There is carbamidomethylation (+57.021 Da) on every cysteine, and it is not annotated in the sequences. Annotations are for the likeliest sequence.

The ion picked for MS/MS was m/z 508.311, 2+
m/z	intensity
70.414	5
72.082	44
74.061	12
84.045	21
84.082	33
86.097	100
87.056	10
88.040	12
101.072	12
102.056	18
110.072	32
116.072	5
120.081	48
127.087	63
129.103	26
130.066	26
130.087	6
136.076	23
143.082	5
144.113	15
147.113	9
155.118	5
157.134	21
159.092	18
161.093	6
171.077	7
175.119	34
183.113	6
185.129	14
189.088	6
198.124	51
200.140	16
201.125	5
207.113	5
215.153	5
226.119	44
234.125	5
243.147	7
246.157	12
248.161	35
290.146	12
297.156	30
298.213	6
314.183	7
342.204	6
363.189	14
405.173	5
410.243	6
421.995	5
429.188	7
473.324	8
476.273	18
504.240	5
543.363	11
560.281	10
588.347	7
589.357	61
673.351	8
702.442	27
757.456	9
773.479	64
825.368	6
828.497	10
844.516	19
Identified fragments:
- 147.113: y1 +K
- 248.161: y2 +T
- 363.189: y3 +D
- 476.273: y4 +L
- 589.357: y5 +L
- 702.442: y6 +I
- 773.479: y7 +A
- 844.516: y8 +A
- 243.147: b2 +K[Carbamyl]A
- 314.183: b3 +A
- 129.103: y1-H2O
- 130.087: y1-NH3
- 226.119: b2-NH3
- 297.156: b3-NH3
- 410.243: b4-NH3
- 144.113: a1
- 215.153: a2
- 298.213: internal AIL
- 342.204: internal LLD
- 74.061: immonium T
- 84.082: immonium K-NH3
- 86.097: immonium L/I
- 88.040: immonium D
Interpretation: K[Carbamyl]AAILLDTK (0.85)
Molecular formula: C45H82N12O14; Calculated mass: 1014.6073 Da; Explained intensity: 47%; Observed mass: 1014.607 Da; Stretches of unproven order: none

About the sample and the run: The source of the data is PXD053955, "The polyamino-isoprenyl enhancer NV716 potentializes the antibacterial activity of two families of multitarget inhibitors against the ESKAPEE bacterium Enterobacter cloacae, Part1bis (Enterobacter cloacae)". The biological material was derived from Enterobacter cloacae. Sample details: strain: ATCC 23355; material: cell lysate; extract: streptavidin enrichment of click-labelled proteins. The enzyme used for digestion was trypsin. Instrument for these spectra: Q Exactive Plus. The software merged each recognised isotope cluster into one peak at charge 1.